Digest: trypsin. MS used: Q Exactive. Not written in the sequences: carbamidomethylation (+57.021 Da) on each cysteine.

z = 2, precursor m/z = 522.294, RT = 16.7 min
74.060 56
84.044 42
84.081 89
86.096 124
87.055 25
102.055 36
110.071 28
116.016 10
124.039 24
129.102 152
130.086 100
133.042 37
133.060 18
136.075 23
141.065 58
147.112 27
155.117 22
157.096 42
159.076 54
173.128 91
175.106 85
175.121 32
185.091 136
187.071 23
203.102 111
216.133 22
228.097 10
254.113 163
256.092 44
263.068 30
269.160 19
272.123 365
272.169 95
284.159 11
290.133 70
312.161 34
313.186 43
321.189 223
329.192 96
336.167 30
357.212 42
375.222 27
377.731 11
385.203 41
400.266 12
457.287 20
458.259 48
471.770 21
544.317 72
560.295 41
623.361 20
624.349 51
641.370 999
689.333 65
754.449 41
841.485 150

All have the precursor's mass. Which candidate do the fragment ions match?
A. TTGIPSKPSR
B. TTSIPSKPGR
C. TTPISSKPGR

B, peptide TTSIPSKPGR. Matched ions (b and y): 4 for A, 12 for B and 7 for C.

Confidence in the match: 99%
What each peak is:
641.370 y6
272.123 b3-18
321.189 y6(2+)
841.485 y8
185.091 b2-18
86.096 imm L/I
203.102 b2
329.192 y3
84.081 imm K-17
175.106 a2
544.317 y5
290.133 b3
74.060 a1
624.349 y6-17
313.186 int. PSK
754.449 y7
385.203 b4-18
312.161 y3-17
175.121 y1
216.133 int. SK
471.770 y9(2+)
623.361 y6-18
457.287 y4
377.731 y7(2+)